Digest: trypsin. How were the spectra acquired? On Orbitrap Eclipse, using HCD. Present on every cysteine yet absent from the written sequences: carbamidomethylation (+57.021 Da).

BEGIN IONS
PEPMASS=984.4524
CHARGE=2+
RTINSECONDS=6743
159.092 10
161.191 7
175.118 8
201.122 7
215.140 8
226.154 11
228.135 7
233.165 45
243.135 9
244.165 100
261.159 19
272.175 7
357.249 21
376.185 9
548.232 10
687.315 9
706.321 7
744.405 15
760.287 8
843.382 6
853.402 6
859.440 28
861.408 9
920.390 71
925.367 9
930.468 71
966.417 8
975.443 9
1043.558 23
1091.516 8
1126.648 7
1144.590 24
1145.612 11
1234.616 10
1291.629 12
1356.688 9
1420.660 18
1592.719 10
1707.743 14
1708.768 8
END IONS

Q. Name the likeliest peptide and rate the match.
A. FLDGDEM(ox)TLADCNLLPK
Estimated confidence: 0.99

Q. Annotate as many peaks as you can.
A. 244.165 [y2], 357.249 [y3], 744.405 [y6], 859.440 [y7], 930.468 [y8], 1043.558 [y9], 1144.590 [y10], 1291.629 [y11], 1420.660 [y12], 1592.719 [y14], 1707.743 [y15], 261.159 [b2], 376.185 [b3], 548.232 [b5], 925.367 [b8], 226.154 [y2-H2O], 233.165 [a2], 975.443 [precursor-H2O^2+], 215.140 [int TL], 228.135 [int NL]